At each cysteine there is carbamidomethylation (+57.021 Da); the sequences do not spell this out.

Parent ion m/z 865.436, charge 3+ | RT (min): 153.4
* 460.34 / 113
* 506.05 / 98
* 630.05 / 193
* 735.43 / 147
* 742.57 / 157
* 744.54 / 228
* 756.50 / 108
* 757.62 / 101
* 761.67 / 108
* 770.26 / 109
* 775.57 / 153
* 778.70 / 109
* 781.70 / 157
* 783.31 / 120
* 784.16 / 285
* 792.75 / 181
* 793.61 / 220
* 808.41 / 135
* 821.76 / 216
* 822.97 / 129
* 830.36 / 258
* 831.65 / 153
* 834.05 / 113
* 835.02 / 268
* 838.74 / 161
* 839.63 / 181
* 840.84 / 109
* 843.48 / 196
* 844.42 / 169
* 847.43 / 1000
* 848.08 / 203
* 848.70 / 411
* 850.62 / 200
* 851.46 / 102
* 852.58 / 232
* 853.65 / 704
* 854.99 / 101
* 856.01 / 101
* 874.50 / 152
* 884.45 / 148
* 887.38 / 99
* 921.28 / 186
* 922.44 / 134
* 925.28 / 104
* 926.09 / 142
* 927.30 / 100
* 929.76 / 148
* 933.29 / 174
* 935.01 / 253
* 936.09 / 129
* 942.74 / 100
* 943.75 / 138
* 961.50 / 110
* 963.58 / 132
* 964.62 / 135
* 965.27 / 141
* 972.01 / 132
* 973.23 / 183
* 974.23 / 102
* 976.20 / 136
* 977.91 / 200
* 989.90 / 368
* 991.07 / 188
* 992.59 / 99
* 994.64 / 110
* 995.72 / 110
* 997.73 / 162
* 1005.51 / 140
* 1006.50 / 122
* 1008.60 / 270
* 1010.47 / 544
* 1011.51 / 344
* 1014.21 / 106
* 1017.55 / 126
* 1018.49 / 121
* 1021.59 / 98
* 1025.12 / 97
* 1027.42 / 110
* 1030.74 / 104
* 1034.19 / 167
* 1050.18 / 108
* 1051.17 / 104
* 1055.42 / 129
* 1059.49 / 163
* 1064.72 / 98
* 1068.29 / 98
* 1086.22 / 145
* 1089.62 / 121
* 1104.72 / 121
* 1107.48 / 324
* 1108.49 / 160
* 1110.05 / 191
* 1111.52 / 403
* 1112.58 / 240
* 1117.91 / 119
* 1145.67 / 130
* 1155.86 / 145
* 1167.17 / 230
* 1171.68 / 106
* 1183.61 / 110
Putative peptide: AYTAAACSLVVTQFTYPFELVSR
How sure: probable
Modifications: only the fixed ones
Chemical formula: C119H180N28O35S
Monoisotopic mass: 2593.2887 Da
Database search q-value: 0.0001
Neutral mass: 2593.286 Da
Order not fixed by the main ion series: A1-L9, T12-F14, P17-V21, S22-R23
What each peak is: [(847.43, "y(7)"), (1010.47, "y(8)"), (1111.52, "y(9)"), (744.54, "y(12)++"), (843.48, "y(14)++"), (1107.48, "b(11)"), (874.50, "b(16)++"), (1167.17, "b(21)++"), (1011.51, "y(8) isotope"), (1108.49, "b(11) isotope"), (1112.58, "y(9) isotope")]

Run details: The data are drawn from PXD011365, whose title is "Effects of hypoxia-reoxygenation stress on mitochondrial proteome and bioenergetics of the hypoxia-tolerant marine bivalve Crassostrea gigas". The sample was sourced from Magallana gigas. Sample details: material: gill mitochondria; extract: phosphoprotein-enriched mitochondrial proteins. Enzyme used for proteolysis: trypsin. The peptide ions were fragmented by CID. Fragment m/z values are accurate only to about 0.5.